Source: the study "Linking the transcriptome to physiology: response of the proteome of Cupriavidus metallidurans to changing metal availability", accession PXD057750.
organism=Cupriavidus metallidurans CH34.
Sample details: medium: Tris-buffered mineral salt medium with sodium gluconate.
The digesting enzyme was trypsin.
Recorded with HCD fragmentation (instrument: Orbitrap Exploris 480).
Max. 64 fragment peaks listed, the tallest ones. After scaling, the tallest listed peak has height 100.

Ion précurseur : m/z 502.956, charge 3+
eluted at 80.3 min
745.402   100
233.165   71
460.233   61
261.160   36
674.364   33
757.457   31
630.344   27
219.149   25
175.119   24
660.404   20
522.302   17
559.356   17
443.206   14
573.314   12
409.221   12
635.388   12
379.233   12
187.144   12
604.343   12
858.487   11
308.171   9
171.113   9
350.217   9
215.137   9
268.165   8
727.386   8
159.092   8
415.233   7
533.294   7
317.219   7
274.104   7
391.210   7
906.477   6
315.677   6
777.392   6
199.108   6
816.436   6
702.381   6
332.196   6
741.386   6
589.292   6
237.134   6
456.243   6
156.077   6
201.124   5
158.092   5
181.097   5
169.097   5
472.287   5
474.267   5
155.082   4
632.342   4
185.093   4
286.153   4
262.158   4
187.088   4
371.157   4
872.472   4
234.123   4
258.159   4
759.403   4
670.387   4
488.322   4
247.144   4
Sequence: (+57.02)-IHTLIIEPSEGLK, likely, 65%; else IH(+57.02)TLIIEPSEGLK, unlikely, 25%
Protein: Succinate--CoA ligase [ADP-forming] subunit beta (sucC, Q1LR71)
Protein positions: 144-156
Measured neutral mass: 1505.846 Da
Identified fragments (top candidate): 171.113 [b1], 308.171 [b2], 315.677 [y6++], 317.219 [y3], 391.210 [b3-H2O], 409.221 [b3], 522.302 [b4], 533.294 [y5], 630.344 [y6], 635.388 [b5], 741.386 [y7-H2O], 872.472 [y8]